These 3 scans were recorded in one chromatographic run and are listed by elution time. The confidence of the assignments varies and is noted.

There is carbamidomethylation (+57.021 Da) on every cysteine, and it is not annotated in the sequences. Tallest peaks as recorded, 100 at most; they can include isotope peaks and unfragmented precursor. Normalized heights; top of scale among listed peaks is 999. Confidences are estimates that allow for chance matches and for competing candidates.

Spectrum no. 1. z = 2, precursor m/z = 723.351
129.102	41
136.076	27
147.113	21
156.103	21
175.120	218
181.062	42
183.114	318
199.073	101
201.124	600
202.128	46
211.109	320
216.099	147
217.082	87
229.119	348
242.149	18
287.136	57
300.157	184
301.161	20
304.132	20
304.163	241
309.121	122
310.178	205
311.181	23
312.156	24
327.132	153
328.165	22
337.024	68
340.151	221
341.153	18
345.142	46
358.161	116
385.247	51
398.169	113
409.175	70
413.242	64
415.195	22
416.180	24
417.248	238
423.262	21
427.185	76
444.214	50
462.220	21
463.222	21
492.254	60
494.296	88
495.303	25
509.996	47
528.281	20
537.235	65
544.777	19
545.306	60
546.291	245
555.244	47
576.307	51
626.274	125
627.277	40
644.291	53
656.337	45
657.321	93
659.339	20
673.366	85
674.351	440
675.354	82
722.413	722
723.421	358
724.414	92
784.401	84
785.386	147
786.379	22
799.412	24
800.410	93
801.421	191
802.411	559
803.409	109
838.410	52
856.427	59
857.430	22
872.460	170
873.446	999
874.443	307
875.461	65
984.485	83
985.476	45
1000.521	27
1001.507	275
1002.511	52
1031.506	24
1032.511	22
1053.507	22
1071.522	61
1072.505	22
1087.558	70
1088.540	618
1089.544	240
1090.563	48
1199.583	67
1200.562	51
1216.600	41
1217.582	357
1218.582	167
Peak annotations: [(175.120, "y1"), (304.163, "y2"), (417.248, "y3"), (546.291, "y4"), (674.351, "y5"), (802.411, "y6"), (873.446, "y7"), (1001.507, "y8"), (1088.540, "y9"), (544.777, "y9^2+"), (1217.582, "y10"), (229.119, "b2"), (358.161, "b3"), (644.291, "b6"), (287.136, "y2-17"), (528.281, "y4-18"), (656.337, "y5-18"), (657.321, "y5-17"), (784.401, "y6-18"), (785.386, "y6-17"), (856.427, "y7-17"), (984.485, "y8-17"), (492.254, "y8-18^2+"), (1071.522, "y9-17"), (1199.583, "y10-18"), (1200.562, "y10-17"), (211.109, "b2-18"), (340.151, "b3-18"), (427.185, "b4-18"), (555.244, "b5-18"), (201.124, "a2"), (199.073, "int(ES-18)"), (216.099, "int(SQ)"), (217.082, "int(ES)"), (327.132, "int(ESQ-18)"), (328.165, "int(QAQ)"), (345.142, "int(ESQ)"), (415.195, "int(SQAQ)"), (416.180, "int(ESQA)"), (444.214, "int(VESQ)"), (202.128, "a2 isotope"), (341.153, "b3-18 isotope"), (675.354, "y5 isotope"), (803.409, "y6 isotope"), (857.430, "y7-17 isotope"), (874.443, "y7 isotope"), (1002.511, "y8 isotope"), (1089.544, "y9 isotope"), (1218.582, "y10 isotope")]
Top candidate: EVESQAQQQ[Deamidated]LER
How sure: 0.75
Next best: EVESQAQQ[Deamidated]QLER (confidence 0.20)
Positional isomers that this scan does not fully resolve.
Measured neutral mass: 1444.687 Da

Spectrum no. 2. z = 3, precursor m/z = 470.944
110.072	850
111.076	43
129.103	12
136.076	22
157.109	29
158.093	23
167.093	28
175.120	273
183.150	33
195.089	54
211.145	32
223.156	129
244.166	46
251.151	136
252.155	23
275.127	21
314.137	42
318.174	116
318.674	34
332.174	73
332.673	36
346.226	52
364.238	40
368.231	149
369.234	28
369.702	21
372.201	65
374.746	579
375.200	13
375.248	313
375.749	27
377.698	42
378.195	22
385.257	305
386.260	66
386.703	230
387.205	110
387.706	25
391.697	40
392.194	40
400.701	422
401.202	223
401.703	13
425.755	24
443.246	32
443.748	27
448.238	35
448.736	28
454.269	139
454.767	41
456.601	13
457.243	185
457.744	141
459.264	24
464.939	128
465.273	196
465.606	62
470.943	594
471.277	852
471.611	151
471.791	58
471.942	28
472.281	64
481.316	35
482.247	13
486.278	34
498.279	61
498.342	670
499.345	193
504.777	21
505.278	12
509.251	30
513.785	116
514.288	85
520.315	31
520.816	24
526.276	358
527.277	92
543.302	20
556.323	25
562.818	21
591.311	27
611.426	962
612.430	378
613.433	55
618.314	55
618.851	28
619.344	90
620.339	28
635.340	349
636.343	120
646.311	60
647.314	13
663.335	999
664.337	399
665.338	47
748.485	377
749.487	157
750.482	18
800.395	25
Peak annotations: [(175.120, "y1"), (385.257, "y3"), (498.342, "y4"), (611.426, "y5"), (748.485, "y6"), (374.746, "y6^2+"), (520.315, "y9^2+"), (372.201, "b4"), (526.276, "b6"), (663.335, "b7"), (332.174, "b7^2+"), (800.395, "b8"), (400.701, "b8^2+"), (457.243, "b9^2+"), (513.785, "b10^2+"), (618.851, "b12^2+"), (157.109, "y1-18"), (158.093, "y1-17"), (368.231, "y3-17"), (481.316, "y4-17"), (619.344, "y12-17^2+"), (509.251, "b6-17"), (646.311, "b7-17"), (391.697, "b8-18^2+"), (448.238, "b9-18^2+"), (504.777, "b10-18^2+"), (498.279, "a6"), (635.340, "a7"), (464.939, "p-18^3+"), (470.943, "p^3+"), (167.093, "int(GH-28)"), (183.150, "int(LP-28)"), (195.089, "int(GH)"), (211.145, "int(LP)"), (223.156, "int(HL-28)"), (251.151, "int(HL)"), (275.127, "int(HH)"), (364.238, "int(HLL)"), (110.072, "imm(H)"), (111.076, "imm(H) isotope"), (252.155, "int(HL) isotope"), (332.673, "b7^2+ isotope"), (369.234, "y3-17 isotope"), (375.248, "y6^2+ isotope"), (375.749, "y6^2+ 2nd isotope"), (386.260, "y3 isotope"), (401.202, "b8^2+ isotope"), (401.703, "b8^2+ 2nd isotope"), (448.736, "b9-18^2+ isotope"), (457.744, "b9^2+ isotope"), (465.273, "p-18^3+ isotope"), (465.606, "p-18^3+ 2nd isotope"), (471.277, "p^3+ isotope"), (471.611, "p^3+ 2nd isotope"), (471.942, "p^3+ 3rd isotope"), (499.345, "y4 isotope"), (505.278, "b10-18^2+ isotope"), (514.288, "b10^2+ isotope"), (520.816, "y9^2+ isotope"), (527.277, "b6 isotope"), (612.430, "y5 isotope"), (613.433, "y5 2nd isotope"), (636.343, "a7 isotope"), (647.314, "b7-17 isotope"), (664.337, "b7 isotope"), (665.338, "b7 2nd isotope"), (749.487, "y6 isotope")]
Top candidate: RGGTPGHHLLPLR
How sure: 0.99
Next best: none in contention
Measured neutral mass: 1409.810 Da

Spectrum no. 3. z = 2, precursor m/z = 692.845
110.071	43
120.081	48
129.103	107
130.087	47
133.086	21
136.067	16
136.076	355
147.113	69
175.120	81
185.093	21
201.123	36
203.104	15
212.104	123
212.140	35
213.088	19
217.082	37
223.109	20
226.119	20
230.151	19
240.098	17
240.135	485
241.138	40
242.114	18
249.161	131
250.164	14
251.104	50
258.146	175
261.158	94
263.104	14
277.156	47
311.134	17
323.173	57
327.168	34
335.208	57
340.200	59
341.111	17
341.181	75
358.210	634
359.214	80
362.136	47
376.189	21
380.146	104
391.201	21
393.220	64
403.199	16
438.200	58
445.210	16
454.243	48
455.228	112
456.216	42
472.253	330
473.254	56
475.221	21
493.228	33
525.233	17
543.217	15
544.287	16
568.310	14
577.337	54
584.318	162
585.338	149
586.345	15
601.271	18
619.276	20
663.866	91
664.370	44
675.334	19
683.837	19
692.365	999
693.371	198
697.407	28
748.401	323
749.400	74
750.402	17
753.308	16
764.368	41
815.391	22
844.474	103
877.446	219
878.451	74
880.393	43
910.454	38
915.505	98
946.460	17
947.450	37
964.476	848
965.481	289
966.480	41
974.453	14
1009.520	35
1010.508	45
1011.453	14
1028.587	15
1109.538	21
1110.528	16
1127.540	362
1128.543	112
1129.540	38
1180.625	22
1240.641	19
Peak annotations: [(147.113, "y1"), (261.158, "y2"), (358.210, "y3"), (472.253, "y4"), (585.338, "y5"), (748.401, "y6"), (877.446, "y7"), (964.476, "y8"), (1127.540, "y9"), (258.146, "b3"), (129.103, "y1-18"), (130.087, "y1-17"), (340.200, "y3-18"), (341.181, "y3-17"), (454.243, "y4-18"), (455.228, "y4-17"), (568.310, "y5-17"), (946.460, "y8-18"), (947.450, "y8-17"), (1109.538, "y9-18"), (240.135, "b3-18"), (403.199, "b4-18"), (619.276, "b6-18"), (230.151, "a3"), (683.837, "p-18^2+"), (201.123, "int(SL)"), (212.104, "int(NP)"), (217.082, "int(SE)"), (223.109, "int(YS-28)"), (249.161, "int(LY-28)"), (251.104, "int(YS)"), (277.156, "int(LY)"), (362.136, "int(YSE-18)"), (380.146, "int(YSE)"), (391.201, "int(YLN)"), (493.228, "int(LYSE)"), (136.076, "imm(Y)"), (241.138, "b3-18 isotope"), (250.164, "int(LY-28) isotope"), (359.214, "y3 isotope"), (473.254, "y4 isotope"), (586.345, "y5 isotope"), (749.400, "y6 isotope"), (750.402, "y6 2nd isotope"), (878.451, "y7 isotope"), (965.481, "y8 isotope"), (966.480, "y8 2nd isotope"), (1128.543, "y9 isotope"), (1129.540, "y9 2nd isotope")]
Top candidate: GSLYSEYLNPNK
How sure: 0.99
Next best: none in contention
Measured neutral mass: 1383.675 Da

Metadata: The sample comes from Homo sapiens. Cleaved with trypsin. Frag. method: HCD.